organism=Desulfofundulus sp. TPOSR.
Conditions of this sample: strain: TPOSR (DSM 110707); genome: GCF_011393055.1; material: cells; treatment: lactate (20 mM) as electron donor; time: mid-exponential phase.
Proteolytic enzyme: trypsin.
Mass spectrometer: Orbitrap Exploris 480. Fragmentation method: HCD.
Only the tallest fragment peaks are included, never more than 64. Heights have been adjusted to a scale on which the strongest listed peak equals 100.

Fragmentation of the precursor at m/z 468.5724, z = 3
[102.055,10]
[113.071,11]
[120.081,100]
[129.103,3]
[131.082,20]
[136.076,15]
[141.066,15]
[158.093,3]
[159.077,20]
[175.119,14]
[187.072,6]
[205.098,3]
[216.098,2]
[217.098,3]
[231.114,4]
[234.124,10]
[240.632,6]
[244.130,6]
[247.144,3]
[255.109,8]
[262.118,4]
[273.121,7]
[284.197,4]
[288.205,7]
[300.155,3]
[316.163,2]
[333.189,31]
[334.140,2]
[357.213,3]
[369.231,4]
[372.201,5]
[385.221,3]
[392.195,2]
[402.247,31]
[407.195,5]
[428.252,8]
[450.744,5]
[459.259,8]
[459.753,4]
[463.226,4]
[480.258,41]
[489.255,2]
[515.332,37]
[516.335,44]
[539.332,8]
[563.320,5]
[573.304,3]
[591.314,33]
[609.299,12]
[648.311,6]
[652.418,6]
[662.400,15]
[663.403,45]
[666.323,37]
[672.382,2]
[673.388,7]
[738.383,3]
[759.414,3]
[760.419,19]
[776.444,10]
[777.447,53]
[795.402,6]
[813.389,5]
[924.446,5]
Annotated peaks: 175.119 y1 +R, 333.189 y3 +GT, 480.258 y4 +F, 240.632 y4 2+, 609.299 y5 +E, 666.323 y6 +G, 813.389 y7 +F, 407.195 y7 2+, 244.130 b2 +KD, 357.213 b3 +L, 428.252 b4 +A, 591.314 b5 +Y, 738.383 b6 +F, 795.402 b7 +G, 924.446 b8 +E, 158.093 y1-NH3, 316.163 y3-NH3, 463.226 y4-NH3, 648.311 y6-H2O, 573.304 b5-H2O, 563.320 a5, 187.072 GE internal, 205.098 FG internal, 300.155 DLA internal, 334.140 FGE internal, 102.055 imm(E), 120.081 imm(F), 136.076 imm(Y)
Potential peptides:
* KDLAYFGEFGTR [confident, 99%]
Monoisotopic mass: 1402.6881 Da | Intensity explained: 47% | Bonds covered: 9 of 11 | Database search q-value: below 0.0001 | Precursor neutral mass: 1402.695 Da
Likely interfering peptide: GTNFINLR, charge 2, m/z 467.76; its peaks: 159.077 b2, 273.121 b3, 288.205 y2, 402.247 y3, 515.332 y4, 662.400 y5, 776.444 y6